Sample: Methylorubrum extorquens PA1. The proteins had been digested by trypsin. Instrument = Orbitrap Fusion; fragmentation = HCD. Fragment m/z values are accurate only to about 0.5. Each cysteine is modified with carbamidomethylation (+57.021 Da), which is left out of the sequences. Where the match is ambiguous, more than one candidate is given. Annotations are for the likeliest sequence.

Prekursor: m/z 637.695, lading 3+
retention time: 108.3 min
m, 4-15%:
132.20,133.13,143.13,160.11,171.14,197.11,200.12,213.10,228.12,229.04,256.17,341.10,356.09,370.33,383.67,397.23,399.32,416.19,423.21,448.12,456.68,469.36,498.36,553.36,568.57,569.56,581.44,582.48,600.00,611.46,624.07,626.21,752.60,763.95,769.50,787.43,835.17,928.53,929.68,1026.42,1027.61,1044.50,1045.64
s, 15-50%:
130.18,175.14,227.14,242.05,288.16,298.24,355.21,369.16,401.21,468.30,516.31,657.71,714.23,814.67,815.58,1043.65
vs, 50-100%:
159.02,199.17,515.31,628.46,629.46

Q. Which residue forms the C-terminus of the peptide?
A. Arginine [R].

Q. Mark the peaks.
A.
- imm W, 159.02
- y1, 175.14
- a2, 199.17
- b2, 227.14
- y2, 288.16
- b3, 298.24
- b4, 369.16
- b8^2+, 399.32
- y3, 401.21
- b5, 468.30
- y4, 515.31
- y4 isotope, 516.31
- a6, 553.36
- b6, 581.44
- y5-17, 611.46
- y5, 628.46
- y7, 928.53
- y8-17, 1026.42
- y8, 1043.65

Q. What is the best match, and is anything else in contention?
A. {"LLAAVIDTADNWINILR": "99%"}